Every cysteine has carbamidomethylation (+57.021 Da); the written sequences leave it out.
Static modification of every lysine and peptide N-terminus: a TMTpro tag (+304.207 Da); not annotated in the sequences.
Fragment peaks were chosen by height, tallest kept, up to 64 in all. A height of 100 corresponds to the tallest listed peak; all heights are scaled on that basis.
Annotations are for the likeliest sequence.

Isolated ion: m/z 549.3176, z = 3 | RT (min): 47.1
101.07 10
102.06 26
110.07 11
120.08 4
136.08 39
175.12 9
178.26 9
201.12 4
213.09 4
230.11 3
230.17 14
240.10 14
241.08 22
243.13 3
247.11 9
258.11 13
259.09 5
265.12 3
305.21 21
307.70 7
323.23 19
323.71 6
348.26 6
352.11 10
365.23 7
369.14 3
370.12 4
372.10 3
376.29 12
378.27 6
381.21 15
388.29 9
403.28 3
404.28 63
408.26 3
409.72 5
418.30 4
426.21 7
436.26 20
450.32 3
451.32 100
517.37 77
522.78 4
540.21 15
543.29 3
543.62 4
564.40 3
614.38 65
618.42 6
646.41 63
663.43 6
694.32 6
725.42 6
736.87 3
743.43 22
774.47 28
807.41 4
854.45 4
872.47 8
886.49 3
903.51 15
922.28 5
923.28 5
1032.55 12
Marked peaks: y1 at 451.32, y2 at 614.38, y2++ at 307.70, y3 at 743.43, y4 at 872.47, b1 at 404.28, b2 at 517.37, b3 at 646.41, b4 at 774.47, b5 at 903.51, b6 at 1032.55, y3-H2O at 725.42, y4-H2O at 854.45, b5-NH3 at 886.49, a1 at 376.29, a3 at 618.42, int. EQ-CO at 230.11, int. EQ-H2O at 240.10, int. EE-H2O at 241.08, int. LE at 243.13, int. EQ at 258.11, int. EE at 259.09, Q immonium at 101.07, E immonium at 102.06, Y immonium at 136.08, whole tag at 305.21
Suggested sequence: VLEQEEYK (almost certain)
Formula: C62[13C]14H122N12[15N]4O23
Neutral mass: 1644.931 Da
Termini: one end was not made by the enzyme

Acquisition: The sample analysed here came from Mus musculus. Experimental condition: material: heart. Proteins were proteolysed with trypsin. Acquisition details: instrument Orbitrap Fusion Lumos, fragmentation HCD.